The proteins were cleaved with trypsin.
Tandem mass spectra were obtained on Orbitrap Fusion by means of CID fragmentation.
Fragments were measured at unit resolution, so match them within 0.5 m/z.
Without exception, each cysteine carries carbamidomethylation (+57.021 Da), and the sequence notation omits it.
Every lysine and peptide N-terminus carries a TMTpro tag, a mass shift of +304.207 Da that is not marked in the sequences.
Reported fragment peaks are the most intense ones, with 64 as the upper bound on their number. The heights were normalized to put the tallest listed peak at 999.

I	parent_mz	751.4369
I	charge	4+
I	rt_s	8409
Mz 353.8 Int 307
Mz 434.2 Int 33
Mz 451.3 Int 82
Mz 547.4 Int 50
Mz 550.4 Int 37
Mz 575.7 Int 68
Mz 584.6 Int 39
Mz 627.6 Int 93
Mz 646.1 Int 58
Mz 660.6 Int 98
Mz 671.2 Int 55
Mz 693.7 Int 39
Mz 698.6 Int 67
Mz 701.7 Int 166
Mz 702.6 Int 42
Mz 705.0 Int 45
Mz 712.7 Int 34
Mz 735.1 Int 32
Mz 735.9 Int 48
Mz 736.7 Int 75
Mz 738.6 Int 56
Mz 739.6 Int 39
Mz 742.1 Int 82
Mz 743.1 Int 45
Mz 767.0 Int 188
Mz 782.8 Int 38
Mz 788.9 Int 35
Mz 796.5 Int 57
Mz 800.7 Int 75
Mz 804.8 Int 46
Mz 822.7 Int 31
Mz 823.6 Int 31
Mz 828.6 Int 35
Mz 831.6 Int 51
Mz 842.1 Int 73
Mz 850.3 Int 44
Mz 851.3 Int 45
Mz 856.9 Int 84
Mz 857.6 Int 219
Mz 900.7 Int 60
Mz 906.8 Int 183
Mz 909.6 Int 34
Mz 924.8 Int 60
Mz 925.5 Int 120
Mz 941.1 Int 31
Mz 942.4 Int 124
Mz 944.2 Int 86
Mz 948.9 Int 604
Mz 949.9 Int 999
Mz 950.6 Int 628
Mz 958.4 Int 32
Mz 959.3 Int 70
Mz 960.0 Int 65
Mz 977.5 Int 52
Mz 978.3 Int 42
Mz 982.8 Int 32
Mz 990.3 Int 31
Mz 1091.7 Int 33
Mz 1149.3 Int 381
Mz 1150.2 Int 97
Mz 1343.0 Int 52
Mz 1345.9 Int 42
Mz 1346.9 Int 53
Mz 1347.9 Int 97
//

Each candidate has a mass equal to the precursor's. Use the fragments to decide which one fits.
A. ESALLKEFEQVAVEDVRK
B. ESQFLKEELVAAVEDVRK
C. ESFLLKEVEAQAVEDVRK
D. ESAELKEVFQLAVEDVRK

Answer: B (ESQFLKEELVAAVEDVRK). Number of matched b and y ions: 17 for A, 23 for B, 13 for C and 13 for D.

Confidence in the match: 99%
Matched peaks: 353.8 y(3)^2+, 434.2 b(1), 451.3 y(1), 646.1 y(9)^2+, 767.0 y(11)^2+, 796.5 b(4), 831.6 y(12)^2+, 856.9 b(9)^2+, 906.8 b(10)^2+, 909.6 b(5), 942.4 b(11)^2+, 950.6 y(5), 1091.7 b(14)^2+, 1149.3 b(15)^2+